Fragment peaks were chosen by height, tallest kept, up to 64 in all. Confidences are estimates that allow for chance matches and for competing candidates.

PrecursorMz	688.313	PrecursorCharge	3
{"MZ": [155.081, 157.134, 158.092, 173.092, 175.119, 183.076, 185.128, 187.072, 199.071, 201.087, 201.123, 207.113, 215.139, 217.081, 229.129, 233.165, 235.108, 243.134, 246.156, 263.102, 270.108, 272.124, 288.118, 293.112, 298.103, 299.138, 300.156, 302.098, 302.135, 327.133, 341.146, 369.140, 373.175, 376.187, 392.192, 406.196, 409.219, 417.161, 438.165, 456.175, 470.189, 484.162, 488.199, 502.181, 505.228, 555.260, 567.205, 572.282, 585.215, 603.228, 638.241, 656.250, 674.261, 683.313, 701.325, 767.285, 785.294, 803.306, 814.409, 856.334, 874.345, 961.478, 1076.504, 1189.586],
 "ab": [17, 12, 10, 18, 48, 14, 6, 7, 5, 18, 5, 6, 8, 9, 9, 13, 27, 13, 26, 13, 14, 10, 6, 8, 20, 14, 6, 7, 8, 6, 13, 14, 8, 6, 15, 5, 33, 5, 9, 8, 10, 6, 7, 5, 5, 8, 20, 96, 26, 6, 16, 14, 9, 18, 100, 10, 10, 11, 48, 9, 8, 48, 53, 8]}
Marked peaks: [(157.134, "int. AI-CO"), (158.092, "y1-NH3"), (173.092, "a2"), (175.119, "y1"), (183.076, "b2-H2O"), (185.128, "int. AI"), (187.072, "int. AD"), (199.071, "int. DT-H2O"), (201.087, "b2"), (207.113, "int. YA-CO"), (215.139, "int. LE-CO"), (217.081, "int. DT"), (229.129, "y2-NH3"), (235.108, "int. YA"), (243.134, "int. LE"), (246.156, "y2"), (263.102, "int. DF"), (272.124, "int. AEA"), (288.118, "a3"), (293.112, "int. EY"), (298.103, "b3-H2O"), (299.138, "int. YY-CO"), (300.156, "int. AID"), (302.098, "int. DAD"), (302.135, "int. TAE"), (327.133, "int. YY"), (369.140, "b4-H2O"), (376.187, "int. IDF"), (392.192, "y3-NH3"), (406.196, "int. LEY"), (409.219, "y3"), (417.161, "int. DTAE"), (438.165, "int. EYY-H2O"), (456.175, "int. EYY"), (502.181, "b5"), (505.228, "int. DFLE"), (555.260, "y4-NH3"), (572.282, "y4"), (585.215, "b6-H2O"), (603.228, "b6"), (656.250, "b7-H2O"), (674.261, "b7"), (683.313, "y5-H2O"), (701.325, "y5"), (785.294, "b8-H2O"), (803.306, "b8"), (814.409, "y6"), (856.334, "b9-H2O"), (874.345, "b9"), (961.478, "y7"), (1076.504, "y8"), (1189.586, "y9")]
Possible peptides:
#1 EADADTAEAIDFLEYYAR [0.99]
Chemical formula: C91H131N21O34; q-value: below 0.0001; Observed mass: 2061.917 Da

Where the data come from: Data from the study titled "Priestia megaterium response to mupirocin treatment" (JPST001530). Sample organism: Priestia megaterium NBRC 15308 = ATCC 14581. Recorded for this sample: strain: NBRC 15308 (ATCC 14581). Proteins were subjected to digestion with trypsin. What were the spectra measured on? Q Exactive.